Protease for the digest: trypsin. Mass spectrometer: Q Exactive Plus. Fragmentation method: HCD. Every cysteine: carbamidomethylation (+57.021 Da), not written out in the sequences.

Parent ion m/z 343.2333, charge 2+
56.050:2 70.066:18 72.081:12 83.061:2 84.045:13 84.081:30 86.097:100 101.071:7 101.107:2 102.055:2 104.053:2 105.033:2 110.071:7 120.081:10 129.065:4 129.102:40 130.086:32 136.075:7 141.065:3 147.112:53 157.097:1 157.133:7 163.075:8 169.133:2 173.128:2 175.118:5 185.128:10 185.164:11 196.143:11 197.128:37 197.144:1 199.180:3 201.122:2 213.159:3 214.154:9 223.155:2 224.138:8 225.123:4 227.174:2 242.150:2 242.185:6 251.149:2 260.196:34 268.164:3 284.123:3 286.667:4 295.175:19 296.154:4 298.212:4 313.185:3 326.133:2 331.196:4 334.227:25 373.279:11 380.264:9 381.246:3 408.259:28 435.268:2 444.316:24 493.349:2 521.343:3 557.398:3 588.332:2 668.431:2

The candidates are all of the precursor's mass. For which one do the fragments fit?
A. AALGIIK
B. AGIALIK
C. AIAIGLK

Candidate B.

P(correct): 0.98
Interpreted peaks: y(1) at 147.11 | y(2) at 260.20 | y(3) at 373.28 | y(4) at 444.32 | y(5) at 557.40 | b(2) at 129.07 | b(3) at 242.15 | b(4) at 313.19 | y(1)-H2O at 129.10 | y(1)-NH3 at 130.09 | y(2)-H2O at 242.19 | b(3)-H2O at 224.14 | b(4)-H2O at 295.18 | b(5)-H2O at 408.26 | b(6)-H2O at 521.34 | a(2) at 101.07 | a(3) at 214.15 | parent-H2O++ at 334.23 | internal IA-CO at 157.13 | internal IA at 185.13 | internal LI-CO at 199.18 | internal LI at 227.17 | internal IAL at 298.21 | imm. K-NH3 at 84.08 | imm. L/I at 86.10 | imm. K at 101.11